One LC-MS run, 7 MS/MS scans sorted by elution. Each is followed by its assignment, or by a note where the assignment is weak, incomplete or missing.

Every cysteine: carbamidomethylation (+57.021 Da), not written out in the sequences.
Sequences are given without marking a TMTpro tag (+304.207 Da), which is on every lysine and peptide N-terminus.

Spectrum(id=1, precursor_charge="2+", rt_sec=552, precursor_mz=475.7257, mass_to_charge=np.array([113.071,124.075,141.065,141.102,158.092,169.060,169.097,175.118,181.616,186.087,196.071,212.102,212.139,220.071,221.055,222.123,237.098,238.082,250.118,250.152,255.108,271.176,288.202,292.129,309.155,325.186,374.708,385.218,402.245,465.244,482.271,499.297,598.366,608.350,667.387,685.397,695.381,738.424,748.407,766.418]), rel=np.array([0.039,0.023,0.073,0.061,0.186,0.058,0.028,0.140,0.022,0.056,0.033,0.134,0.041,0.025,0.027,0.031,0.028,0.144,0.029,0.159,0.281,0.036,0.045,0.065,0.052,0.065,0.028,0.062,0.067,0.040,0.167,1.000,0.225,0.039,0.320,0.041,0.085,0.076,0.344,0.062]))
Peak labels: none
Proposed peptide: not identified
Observed mass: 949.437 Da

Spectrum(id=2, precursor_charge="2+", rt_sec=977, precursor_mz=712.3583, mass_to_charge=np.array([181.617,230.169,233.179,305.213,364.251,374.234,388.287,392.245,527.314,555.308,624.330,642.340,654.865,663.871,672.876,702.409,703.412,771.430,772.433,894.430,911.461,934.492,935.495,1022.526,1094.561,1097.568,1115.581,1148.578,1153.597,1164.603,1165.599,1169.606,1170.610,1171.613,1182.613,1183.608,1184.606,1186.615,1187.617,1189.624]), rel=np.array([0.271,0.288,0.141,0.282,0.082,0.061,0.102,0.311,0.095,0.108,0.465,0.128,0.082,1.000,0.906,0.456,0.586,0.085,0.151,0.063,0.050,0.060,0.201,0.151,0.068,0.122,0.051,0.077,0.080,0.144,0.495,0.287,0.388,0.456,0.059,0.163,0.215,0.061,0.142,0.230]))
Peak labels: none
Proposed peptide: no peptide assigned
Observed mass: 1422.702 Da

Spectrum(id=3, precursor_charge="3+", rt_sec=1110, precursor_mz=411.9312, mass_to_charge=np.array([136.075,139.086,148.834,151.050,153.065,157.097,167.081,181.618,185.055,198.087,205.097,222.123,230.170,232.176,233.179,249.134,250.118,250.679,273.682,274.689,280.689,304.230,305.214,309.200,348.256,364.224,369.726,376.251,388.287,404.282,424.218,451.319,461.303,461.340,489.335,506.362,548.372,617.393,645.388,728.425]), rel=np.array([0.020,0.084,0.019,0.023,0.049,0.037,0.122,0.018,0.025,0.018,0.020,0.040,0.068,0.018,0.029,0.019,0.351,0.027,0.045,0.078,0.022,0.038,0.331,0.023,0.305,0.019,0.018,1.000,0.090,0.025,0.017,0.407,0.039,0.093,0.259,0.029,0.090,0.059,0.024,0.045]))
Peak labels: none
Proposed peptide: no reliable match
Observed mass: 1232.772 Da

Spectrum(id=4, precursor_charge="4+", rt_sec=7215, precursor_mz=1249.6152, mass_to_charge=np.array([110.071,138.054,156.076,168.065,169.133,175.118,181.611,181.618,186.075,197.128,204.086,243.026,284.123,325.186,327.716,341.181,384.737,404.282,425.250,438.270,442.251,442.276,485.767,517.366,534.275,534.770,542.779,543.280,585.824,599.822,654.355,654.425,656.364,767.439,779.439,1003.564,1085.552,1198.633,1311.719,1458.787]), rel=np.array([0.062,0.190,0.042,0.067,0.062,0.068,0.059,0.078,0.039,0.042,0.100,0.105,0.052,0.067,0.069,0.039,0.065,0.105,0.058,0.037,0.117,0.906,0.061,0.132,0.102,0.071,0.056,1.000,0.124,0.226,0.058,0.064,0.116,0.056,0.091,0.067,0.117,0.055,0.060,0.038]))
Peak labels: none
Proposed peptide: no reliable match
Observed mass: 4994.432 Da

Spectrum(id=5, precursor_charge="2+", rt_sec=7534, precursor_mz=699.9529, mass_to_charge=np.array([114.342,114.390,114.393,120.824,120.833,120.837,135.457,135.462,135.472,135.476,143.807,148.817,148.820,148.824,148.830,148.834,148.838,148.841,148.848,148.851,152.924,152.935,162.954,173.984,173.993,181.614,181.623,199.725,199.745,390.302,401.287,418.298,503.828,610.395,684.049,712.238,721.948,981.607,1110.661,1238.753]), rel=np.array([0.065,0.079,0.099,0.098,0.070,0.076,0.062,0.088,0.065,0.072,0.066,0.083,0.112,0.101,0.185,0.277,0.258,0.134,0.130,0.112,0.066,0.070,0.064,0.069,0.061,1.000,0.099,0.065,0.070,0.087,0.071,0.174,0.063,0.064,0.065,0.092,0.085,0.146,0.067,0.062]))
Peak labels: none
Proposed peptide: unknown
Observed mass: 1397.891 Da

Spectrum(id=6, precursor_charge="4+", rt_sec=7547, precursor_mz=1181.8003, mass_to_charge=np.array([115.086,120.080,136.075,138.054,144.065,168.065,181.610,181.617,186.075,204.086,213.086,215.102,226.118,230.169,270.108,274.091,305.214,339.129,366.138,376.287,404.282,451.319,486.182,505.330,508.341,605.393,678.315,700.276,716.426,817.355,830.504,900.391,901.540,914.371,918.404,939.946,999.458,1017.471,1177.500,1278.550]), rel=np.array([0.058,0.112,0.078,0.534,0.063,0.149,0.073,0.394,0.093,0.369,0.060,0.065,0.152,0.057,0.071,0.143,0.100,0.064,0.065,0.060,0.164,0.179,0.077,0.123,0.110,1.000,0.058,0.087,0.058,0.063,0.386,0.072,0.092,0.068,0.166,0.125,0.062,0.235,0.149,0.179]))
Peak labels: none
Proposed peptide: unassigned
Observed mass: 4723.172 Da

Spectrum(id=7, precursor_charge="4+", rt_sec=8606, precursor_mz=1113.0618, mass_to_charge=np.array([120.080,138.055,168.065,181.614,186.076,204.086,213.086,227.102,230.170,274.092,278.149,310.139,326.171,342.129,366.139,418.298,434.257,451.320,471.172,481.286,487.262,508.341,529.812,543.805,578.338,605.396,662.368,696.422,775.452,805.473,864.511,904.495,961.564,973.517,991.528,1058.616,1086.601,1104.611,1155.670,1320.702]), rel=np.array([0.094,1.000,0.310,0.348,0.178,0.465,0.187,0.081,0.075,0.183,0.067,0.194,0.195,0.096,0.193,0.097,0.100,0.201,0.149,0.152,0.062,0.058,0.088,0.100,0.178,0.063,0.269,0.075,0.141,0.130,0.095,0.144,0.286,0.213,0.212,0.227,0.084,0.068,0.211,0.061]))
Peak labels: none
Proposed peptide: none found
Observed mass: 4448.218 Da

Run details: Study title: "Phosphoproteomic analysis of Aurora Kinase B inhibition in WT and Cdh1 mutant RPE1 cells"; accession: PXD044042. The sample was sourced from Homo sapiens. Enzyme: trypsin. Fragmentation: HCD; instrument: Orbitrap Eclipse.